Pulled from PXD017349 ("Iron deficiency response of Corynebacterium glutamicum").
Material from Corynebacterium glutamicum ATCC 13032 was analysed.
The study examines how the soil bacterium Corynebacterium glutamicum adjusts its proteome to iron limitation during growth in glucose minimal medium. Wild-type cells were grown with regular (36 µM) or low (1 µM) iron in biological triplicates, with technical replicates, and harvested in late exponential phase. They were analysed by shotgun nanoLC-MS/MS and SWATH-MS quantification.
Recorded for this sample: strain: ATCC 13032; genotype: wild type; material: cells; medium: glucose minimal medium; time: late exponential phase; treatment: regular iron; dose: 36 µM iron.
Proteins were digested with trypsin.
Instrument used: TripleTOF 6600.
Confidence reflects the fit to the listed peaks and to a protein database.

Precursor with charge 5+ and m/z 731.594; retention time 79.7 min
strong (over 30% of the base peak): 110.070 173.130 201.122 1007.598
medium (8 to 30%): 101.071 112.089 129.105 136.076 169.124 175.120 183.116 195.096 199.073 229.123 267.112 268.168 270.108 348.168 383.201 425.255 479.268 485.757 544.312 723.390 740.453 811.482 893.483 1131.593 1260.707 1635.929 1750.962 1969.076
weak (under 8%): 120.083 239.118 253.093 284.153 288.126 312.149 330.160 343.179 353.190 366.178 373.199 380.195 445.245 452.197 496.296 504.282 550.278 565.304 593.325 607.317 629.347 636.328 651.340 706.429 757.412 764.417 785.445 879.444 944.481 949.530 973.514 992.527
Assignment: TVLDTALLHEVIAGHDAFDATSVNRPVAPVVQAAR
Probability correct: 90%
Explained intensity: 55%
From protein: Glutamyl-tRNA(Gln) amidotransferase subunit A (gatA, Q8NR17)
Taxon: Corynebacterium glutamicum
Order taken from the database: T1-V2, L3-D16, A20-R25, P26-V27, P29-V30, Q32-A34
Annotated peaks: 175.12 [y1] | 445.25 [y4] | 544.31 [y5] | 740.45 [y7] | 811.48 [y8] | 1007.60 [y10] | 1635.93 [y16] | 1750.96 [y17] | 949.53 [y18++] | 1969.08 [y19] | 201.12 [b2] | 1260.71 [y12-NH3] | 183.12 [b2-H2O] | 173.13 [a2] | 253.09 [int(HD)] | 268.17 [int(PVA)] | 348.17 [int(HEV-H2O)] | 366.18 [int(HEV)] | 380.20 [int(LHE)] | 101.07 [Imm-Q] | 110.07 [Imm-H] | 120.08 [Imm-F]